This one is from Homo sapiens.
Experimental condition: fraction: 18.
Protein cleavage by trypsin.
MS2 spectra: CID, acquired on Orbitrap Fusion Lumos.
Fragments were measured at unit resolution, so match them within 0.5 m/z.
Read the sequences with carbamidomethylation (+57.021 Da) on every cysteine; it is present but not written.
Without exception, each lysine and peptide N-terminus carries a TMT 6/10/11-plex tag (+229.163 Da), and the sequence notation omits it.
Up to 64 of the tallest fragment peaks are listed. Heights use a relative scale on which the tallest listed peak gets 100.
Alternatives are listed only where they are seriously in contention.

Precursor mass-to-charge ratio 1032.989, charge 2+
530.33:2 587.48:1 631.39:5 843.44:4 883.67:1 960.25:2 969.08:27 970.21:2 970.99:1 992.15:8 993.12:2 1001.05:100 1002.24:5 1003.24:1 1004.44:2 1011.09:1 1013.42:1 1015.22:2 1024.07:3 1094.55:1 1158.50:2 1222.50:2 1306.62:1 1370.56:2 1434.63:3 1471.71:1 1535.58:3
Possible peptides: {"NSVTPDMM(+15.99)EEM(+15.99)YK": "40%", "NSVTPDM(+15.99)MEEM(+15.99)YK": "30%", "NSVTPDM(+15.99)M(+15.99)EEMYK": "20%"}
Protein match: Large ribosomal subunit protein uL18 (RPL5, P46777)
Residues: 229-241
Annotated peaks under the best match: 530.33 b3, 631.39 b4, 843.44 b6, 1024.07 prec-H2O++, 1222.50 y7, 1434.63 y9, 1535.58 y10